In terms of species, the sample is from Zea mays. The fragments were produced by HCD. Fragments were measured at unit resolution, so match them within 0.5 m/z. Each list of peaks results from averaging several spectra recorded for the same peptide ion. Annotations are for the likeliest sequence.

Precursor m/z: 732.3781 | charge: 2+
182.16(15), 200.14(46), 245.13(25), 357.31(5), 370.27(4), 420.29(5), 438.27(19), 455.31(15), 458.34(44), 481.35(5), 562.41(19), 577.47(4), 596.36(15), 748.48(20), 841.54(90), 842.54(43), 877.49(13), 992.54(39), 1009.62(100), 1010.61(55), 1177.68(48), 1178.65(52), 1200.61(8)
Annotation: 458.34 y4; 841.54 y9; 1009.62 y11; 1177.68 y13; 200.14 b2; 455.31 b5; 992.54 y11-NH3; 182.16 b2-H2O; 438.27 b5-NH3; 1200.61 b14-H2O; 842.54 y9 iso1; 1010.61 y11 iso1
Proposed peptides:
1. QASPAPAPASGAPDVK (confidence 90%)
Bond coverage: 5 of 15; Residues whose order the peaks leave open: Q1-A2, P4-A5, P6-A7, P8-A12, P13-K16